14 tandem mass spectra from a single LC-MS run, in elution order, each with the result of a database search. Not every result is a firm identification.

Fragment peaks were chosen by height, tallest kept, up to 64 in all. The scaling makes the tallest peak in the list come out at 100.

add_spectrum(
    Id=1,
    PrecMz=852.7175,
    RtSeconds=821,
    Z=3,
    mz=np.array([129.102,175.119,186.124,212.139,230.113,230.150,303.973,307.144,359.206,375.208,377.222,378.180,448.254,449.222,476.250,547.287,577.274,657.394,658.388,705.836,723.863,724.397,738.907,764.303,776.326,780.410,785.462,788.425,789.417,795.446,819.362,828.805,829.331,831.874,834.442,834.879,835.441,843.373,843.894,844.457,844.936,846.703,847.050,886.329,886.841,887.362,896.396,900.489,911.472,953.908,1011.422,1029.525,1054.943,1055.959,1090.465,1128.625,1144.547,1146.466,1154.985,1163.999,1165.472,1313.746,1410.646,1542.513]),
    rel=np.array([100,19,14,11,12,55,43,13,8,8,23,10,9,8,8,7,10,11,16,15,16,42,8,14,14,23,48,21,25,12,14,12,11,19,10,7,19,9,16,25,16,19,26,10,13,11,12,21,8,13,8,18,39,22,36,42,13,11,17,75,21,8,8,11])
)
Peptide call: TKFASDDEHDEHDEN[+0.9840]GATGPVKR 0.99
Interpreted peaks:
175.119: y1
212.139: b2-18
230.113: GAT internal
230.150: b2
359.206: b3-18
377.222: b3
448.254: b4
657.394: y6
705.836: y13^2
764.303: b13^2
776.326: y21^3
785.462: y8
831.874: y15^2
846.703: parent-18^3
847.050: parent-17^3
886.329: b15^2
896.396: y16^2
900.489: y9
953.908: y17^2
1011.422: y18^2
1029.525: y10
1054.943: y19^2
1090.465: y20^2
1144.547: y11
1146.466: b10
1154.985: y21-18^2
1163.999: y21^2
1410.646: y13

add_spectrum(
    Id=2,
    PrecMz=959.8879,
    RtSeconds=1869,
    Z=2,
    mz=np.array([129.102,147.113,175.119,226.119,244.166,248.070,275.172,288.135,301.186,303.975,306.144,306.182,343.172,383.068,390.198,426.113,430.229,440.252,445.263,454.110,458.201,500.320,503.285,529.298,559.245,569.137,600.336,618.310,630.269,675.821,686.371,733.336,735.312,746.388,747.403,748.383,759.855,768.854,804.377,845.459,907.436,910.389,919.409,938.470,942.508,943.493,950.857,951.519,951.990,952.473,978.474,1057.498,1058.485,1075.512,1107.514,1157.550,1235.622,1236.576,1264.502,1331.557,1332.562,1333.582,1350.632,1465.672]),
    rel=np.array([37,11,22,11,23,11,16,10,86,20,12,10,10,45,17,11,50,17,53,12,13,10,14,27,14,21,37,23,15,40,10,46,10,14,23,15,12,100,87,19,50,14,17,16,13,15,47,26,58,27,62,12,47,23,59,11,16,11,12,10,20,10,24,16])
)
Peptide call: C[+47.9847]C[+57.0215]AADDKEAC[+57.0215]FAVEGPK 0.90
Interpreted peaks:
129.102: y1-18
147.113: y1
244.166: y2
301.186: y3
383.068: b3
426.113: a4
430.229: y4
454.110: b4
529.298: y5
569.137: b5
600.336: y6
618.310: y11^2
675.821: y12^2
733.336: y13^2
747.403: y7
759.855: y14-18^2
768.854: y14^2
804.377: y15^2
907.436: y8
978.474: y9
1107.514: y10
1235.622: y11
1350.632: y12
1465.672: y13

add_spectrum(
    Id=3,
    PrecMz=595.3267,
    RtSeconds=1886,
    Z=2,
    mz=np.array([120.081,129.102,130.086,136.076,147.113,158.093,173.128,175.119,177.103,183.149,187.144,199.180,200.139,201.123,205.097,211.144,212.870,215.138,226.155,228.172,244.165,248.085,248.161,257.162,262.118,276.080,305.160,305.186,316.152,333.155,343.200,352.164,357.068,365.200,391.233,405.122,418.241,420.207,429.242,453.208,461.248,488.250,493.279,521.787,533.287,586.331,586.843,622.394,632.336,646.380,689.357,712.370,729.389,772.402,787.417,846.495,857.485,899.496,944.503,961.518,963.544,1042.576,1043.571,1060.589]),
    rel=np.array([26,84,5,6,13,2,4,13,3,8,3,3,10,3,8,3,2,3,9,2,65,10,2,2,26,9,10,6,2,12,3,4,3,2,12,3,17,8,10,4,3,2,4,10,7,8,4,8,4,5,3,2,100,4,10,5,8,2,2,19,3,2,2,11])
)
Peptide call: FGGAKPVDTAAR 0.90
Interpreted peaks:
120.081: imm. F
158.093: y1-17
175.119: y1
177.103: a2
205.097: b2
257.162: GAK internal
262.118: b3
305.160: a4
316.152: VDT internal
333.155: b4
365.200: y7^2
418.241: y4
429.242: y8^2
461.248: b5
493.279: y10^2
521.787: y11^2
632.336: y6
712.370: y7-17
729.389: y7
772.402: b8
857.485: y8
1042.576: y11
1043.571: y11 iso1

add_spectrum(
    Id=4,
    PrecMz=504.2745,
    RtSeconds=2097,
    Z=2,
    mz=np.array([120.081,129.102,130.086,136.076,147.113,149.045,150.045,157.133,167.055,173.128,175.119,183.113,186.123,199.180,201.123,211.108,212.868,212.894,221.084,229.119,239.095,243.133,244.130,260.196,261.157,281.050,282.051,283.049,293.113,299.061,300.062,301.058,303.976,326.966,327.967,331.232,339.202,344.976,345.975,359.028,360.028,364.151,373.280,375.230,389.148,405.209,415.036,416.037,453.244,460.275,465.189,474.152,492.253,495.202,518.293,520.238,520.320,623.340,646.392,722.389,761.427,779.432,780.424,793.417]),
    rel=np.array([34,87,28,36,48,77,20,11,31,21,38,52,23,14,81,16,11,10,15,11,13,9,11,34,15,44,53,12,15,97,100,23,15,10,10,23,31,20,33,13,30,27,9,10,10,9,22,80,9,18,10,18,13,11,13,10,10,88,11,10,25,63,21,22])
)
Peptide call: EVGVYEALK 0.90
Interpreted peaks:
129.102: y1-18
130.086: y1-17
136.076: imm. Y
147.113: y1
201.123: a2
211.108: b2-18
229.119: b2
260.196: y2
331.232: y3
364.151: YEA internal
460.275: y4
623.340: y5
761.427: y7-18
779.432: y7

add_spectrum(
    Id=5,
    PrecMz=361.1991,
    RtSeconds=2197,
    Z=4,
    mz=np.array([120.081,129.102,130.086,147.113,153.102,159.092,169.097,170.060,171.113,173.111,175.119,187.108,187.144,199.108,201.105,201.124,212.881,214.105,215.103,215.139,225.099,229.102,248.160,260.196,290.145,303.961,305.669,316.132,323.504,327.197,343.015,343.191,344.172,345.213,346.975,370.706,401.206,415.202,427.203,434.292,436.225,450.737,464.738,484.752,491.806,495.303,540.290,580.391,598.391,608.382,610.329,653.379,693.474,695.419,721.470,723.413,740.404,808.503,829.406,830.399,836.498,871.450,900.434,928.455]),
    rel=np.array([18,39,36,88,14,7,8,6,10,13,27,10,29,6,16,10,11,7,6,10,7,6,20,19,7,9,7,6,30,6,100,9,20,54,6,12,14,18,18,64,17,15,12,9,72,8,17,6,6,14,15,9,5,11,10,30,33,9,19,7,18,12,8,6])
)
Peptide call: QSKLPM[+15.9949]SLLHDR with an M+1 precursor 0.55 / QSKLP[+15.9949]MSLLHDR with an M+1 precursor 0.30
Interpreted peaks (best match):
175.119: y1
214.105: y3^2
290.145: y2
370.706: y6^2
427.203: y3
540.290: y4
653.379: y5
740.404: y6

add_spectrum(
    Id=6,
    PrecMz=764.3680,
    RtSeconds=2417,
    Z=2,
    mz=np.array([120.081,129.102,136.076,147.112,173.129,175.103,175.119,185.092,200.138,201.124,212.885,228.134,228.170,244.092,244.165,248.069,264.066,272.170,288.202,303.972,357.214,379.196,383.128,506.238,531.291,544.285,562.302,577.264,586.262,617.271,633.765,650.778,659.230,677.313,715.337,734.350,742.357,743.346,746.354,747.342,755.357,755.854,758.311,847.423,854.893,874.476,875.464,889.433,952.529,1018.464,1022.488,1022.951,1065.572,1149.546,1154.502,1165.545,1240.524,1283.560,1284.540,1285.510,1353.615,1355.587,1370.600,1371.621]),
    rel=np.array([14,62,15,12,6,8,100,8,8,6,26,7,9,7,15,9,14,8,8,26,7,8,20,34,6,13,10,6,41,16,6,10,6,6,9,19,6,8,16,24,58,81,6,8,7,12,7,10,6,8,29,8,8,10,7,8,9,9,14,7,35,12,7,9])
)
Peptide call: VKEGMNIVEAMER plus a sodium ion in place of a proton (+21.982 Da), site not determined 0.85
Interpreted peaks:
175.119: y1
200.138: NI-28 internal
228.134: NI internal
228.170: b2
379.196: b3
506.238: y4
617.271: y5-18
650.778: y11^2
677.313: b12^2
734.350: y6
755.357: parent-18^2
755.854: parent-17^2
847.423: y7
1022.488: b9
1149.546: y10
1353.615: b12

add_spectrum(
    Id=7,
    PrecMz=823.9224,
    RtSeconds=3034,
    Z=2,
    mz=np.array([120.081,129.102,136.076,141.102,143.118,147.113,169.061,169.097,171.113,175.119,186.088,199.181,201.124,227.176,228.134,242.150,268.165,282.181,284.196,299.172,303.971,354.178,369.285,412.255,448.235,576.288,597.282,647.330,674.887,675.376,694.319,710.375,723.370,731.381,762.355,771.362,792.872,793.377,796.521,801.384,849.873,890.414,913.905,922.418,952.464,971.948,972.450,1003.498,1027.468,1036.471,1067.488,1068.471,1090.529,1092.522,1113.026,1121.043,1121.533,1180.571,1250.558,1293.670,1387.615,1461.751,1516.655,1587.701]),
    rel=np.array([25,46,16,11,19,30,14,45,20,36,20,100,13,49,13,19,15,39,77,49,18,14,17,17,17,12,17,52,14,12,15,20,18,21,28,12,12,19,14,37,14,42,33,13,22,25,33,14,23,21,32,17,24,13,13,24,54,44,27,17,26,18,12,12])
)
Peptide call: GQPAIIDGELYN[+0.9840]EVK 0.70
Interpreted peaks:
129.102: y1-18
136.076: imm. Y
147.113: y1
169.061: b2-17
186.088: b2
354.178: b4
647.330: y11^2
731.381: y13^2
952.464: y8
1067.488: y9
1180.571: y10
1293.670: y11
1461.751: y13

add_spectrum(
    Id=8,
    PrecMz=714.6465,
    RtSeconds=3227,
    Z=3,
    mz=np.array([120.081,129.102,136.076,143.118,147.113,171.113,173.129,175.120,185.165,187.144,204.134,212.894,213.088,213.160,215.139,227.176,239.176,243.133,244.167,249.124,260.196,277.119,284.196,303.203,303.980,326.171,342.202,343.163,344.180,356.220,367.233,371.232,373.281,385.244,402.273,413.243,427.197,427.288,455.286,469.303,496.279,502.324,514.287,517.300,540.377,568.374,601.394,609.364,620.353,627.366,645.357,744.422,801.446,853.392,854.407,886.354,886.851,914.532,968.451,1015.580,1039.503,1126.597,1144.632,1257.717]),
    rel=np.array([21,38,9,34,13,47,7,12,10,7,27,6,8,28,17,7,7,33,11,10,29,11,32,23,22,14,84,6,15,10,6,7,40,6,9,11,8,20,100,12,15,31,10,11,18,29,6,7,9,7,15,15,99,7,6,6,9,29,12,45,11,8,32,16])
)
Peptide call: TDKSSASAPDVDDPEAFPALA with a calcium ion in place of two protons (+37.947 Da) (unlocalised) 0.25
Interpreted peaks:
120.081: imm. F
371.232: y4
853.392: y8
886.354: b17^2
886.851: b17^2 iso1

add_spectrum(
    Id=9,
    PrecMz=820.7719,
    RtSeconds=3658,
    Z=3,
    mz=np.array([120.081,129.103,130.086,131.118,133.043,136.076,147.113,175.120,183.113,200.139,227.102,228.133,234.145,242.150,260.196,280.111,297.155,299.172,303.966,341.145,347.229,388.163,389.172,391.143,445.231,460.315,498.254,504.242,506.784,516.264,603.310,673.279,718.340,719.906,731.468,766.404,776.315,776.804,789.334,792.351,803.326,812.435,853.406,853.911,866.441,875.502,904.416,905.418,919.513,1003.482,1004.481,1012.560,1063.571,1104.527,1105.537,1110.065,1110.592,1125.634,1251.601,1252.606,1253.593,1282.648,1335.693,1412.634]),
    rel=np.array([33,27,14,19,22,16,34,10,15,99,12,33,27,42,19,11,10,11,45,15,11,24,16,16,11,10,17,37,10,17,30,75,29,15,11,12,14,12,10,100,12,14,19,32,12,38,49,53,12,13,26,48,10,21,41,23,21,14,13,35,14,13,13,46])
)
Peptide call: ATRDSC[+57.0215]KTTIEAIHGLMSQVIK with an M+1 precursor 0.85
Interpreted peaks:
129.103: y1-18
130.086: y1-17
133.043: imm. C(cam)
147.113: y1
260.196: y2
506.784: y9^2
673.279: b6-18
719.906: y13^2
812.435: y15-17^2
875.502: y8
1012.560: y9
1125.634: y10

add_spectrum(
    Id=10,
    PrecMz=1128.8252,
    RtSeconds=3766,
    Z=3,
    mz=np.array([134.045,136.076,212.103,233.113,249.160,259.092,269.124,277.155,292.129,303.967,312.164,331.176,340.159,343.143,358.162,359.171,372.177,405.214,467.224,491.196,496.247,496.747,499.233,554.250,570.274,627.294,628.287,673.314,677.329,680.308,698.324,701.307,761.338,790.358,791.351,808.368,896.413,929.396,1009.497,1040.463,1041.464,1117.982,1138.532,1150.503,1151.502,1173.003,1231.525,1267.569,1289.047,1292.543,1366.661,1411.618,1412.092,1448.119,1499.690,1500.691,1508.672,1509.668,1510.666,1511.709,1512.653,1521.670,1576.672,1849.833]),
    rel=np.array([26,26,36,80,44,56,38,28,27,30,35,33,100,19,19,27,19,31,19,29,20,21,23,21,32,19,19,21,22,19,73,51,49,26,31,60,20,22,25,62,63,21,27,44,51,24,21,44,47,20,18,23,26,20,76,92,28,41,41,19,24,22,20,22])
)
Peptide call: none found

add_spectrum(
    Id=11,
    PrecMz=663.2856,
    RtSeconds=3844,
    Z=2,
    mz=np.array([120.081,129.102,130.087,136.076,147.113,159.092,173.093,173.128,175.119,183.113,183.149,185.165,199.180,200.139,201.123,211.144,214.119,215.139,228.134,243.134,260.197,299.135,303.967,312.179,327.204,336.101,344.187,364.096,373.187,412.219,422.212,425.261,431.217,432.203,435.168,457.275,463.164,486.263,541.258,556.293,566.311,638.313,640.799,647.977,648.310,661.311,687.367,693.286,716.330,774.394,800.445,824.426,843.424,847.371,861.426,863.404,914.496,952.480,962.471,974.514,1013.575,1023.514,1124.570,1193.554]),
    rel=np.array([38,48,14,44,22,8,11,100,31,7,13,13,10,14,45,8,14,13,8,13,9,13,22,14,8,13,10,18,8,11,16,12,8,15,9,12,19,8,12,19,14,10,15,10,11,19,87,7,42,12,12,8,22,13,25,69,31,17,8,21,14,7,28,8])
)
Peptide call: C[+39.9949]GYVFC[+57.0215]MLHR 0.70
Interpreted peaks:
120.081: imm. F
136.076: imm. Y
175.119: y1
312.179: y2
336.101: a3
364.096: b3
425.261: y3
432.203: y6^2
435.168: a4
463.164: b4
716.330: y5
863.404: y6
962.471: y7

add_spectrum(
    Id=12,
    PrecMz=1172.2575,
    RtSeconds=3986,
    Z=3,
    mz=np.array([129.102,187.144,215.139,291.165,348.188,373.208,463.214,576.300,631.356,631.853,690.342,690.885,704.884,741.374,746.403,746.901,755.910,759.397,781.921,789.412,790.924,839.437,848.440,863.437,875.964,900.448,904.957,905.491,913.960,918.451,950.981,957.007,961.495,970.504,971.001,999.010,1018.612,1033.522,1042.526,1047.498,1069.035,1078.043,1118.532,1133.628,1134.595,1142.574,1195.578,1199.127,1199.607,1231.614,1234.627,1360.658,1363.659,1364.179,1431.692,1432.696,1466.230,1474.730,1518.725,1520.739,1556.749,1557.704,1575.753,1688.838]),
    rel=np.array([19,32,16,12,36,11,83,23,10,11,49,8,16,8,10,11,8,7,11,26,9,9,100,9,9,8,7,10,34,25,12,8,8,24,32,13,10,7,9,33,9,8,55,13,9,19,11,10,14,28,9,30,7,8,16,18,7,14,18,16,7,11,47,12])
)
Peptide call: TIGTKPVAHIDQFTADMLGSAELAEEVNLN[+0.9840]GSGK 0.99
Interpreted peaks:
129.102: y1-18
187.144: a2
215.139: b2
291.165: y3
348.188: y4
373.208: b4
463.214: y5
576.300: y6
631.356: b12^2
631.853: b12^2 iso1
690.342: y7
704.884: b13^2
746.403: b14-18^2
746.901: b14-17^2
781.921: b15-18^2
789.412: y8
790.924: b15^2
839.437: b16-18^2
848.440: b16^2
900.448: y9-18
904.957: b17-18^2
913.960: b17^2
918.451: y9
961.495: b18-18^2
970.504: b18^2
971.001: b18^2 iso1
999.010: b19^2
1018.612: b10
1033.522: b20-18^2
1042.526: b20^2
1047.498: y10
1069.035: b21-18^2
1078.043: b21^2
1118.532: y11
1133.628: b11
1142.574: b22^2
1231.614: y12
1234.627: b24^2
1360.658: y13
1363.659: b26^2
1431.692: y14
1432.696: y14 iso1
1518.725: y15
1575.753: y16
1688.838: y17

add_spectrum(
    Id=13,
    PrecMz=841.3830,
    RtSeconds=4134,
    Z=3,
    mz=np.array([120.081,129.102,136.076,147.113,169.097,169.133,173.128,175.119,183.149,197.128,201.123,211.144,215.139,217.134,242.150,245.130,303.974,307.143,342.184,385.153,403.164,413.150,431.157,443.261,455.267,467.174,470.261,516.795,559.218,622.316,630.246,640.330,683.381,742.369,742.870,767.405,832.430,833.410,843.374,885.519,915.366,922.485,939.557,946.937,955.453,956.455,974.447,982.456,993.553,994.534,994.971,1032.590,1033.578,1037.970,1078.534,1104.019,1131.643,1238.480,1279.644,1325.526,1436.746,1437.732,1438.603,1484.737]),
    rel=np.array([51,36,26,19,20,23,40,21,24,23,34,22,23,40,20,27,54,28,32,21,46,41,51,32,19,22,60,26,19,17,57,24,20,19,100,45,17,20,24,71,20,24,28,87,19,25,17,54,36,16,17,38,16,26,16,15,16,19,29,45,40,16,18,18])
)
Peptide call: C[+57.0215]SSLQ[-17.0265]APIMLLSGHEGEVYC[+57.0215]C[+57.0215]K 0.55
Interpreted peaks:
129.102: y1-18
136.076: imm. Y
147.113: y1
307.143: y2
342.184: PIM internal
455.267: PIML internal
467.174: y3
559.218: b5
630.246: b6
915.366: y7
946.937: b18^2
982.456: y17^2
1037.970: y18^2
1238.480: y10
1325.526: y11
1438.603: y12

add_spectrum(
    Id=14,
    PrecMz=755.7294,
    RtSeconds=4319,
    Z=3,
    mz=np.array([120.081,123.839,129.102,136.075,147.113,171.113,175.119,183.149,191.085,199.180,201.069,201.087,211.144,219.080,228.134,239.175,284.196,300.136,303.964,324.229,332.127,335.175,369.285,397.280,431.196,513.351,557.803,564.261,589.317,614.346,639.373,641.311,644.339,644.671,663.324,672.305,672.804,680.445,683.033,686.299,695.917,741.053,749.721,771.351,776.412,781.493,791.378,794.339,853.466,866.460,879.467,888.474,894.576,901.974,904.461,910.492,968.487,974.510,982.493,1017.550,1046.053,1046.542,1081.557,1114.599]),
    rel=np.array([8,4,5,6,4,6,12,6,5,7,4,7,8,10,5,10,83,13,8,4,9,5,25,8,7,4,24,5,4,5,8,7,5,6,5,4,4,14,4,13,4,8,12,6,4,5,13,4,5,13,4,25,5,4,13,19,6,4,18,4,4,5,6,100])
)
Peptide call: MSVQPTVSLGGFEITPPVVLR + a potassium ion in place of a proton (+37.956 Da) (site open) 0.40
Interpreted peaks:
120.081: imm. F
175.119: y1
191.085: a2
201.069: b2-18
219.080: b2
228.134: LGG internal
300.136: b3-18
680.445: y6
683.033: y19^3
749.721: parent-18^3
781.493: y7
894.576: y8
901.974: y17-17^2
910.492: y17^2
974.510: y18^2

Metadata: The specimen is from Homo sapiens. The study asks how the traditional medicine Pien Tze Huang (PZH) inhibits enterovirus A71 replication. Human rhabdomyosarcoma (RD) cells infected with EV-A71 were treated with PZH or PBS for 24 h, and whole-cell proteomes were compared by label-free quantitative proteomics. The sample: strain: RD cell line; EV-A71 strain H; material: cells; medium: DMEM with 2% FBS; treatment: EV-A71 infection + Pien Tze Huang; dose: 20 µg/mL Pien Tze Huang; MOI 0.01; time: 24 h. Protein cleavage by trypsin. Fragment spectra were generated by HCD and measured on Q Exactive HF.